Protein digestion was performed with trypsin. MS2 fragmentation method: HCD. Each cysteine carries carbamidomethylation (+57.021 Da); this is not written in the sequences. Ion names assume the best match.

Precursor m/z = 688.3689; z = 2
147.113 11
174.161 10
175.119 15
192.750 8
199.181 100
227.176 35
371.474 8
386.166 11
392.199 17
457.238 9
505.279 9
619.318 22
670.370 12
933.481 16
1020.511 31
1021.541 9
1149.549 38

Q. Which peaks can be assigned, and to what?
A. {"y1": 147.113, "y3": 392.199, "y4": 505.279, "y5": 619.318, "y8": 933.481, "y9": 1020.511, "y10": 1149.549, "b2": 227.176, "a2": 199.181}

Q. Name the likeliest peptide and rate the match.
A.
* LIESNSINLNMK: confident, 99%